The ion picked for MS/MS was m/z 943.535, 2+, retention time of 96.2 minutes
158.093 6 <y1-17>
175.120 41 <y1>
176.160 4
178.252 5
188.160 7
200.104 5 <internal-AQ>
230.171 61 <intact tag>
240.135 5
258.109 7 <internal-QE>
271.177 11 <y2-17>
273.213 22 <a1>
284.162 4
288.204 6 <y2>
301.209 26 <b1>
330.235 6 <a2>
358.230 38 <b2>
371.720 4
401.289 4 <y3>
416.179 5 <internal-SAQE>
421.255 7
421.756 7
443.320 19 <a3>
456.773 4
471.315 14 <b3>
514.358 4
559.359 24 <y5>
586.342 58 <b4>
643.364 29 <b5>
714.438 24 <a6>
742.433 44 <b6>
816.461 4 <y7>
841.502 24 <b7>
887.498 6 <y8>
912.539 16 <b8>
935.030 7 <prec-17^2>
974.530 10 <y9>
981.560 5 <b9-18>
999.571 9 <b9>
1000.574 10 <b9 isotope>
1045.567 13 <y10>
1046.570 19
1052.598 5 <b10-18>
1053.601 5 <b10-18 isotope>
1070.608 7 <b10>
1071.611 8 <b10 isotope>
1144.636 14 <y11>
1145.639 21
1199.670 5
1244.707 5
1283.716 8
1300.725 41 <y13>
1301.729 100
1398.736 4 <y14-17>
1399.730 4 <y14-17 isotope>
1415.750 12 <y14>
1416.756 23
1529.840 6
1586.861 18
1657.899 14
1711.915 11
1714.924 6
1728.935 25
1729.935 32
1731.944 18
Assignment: (tmt)-AGIDGVVASAQESAILR, 99%
PTMs: a TMT 6/10/11-plex tag on the N-terminus | Chemical formula: C78[13C]4H141N22[15N]O27 | Theoretical neutral mass: 1885.0472 Da | Intensity explained: 64% | Backbone bonds with an ion: 14 of 16 | Protein match: Orotidine 5'-phosphate decarboxylase (pyrF, B8FT07) | Location: 164-180 | Species: Desulfitobacterium hafniense | Neutral mass: 1885.055 Da

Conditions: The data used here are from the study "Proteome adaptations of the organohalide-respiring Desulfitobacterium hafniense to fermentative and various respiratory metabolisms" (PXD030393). Organism of origin: Desulfitobacterium hafniense DCB-2. Sample conditions: strain: DCB-2; material: cells; extract: OFF-Gel peptide fraction; fraction: 01. Digestion was done with trypsin. Instrument used: Orbitrap Fusion Lumos. Fragmentation used: HCD.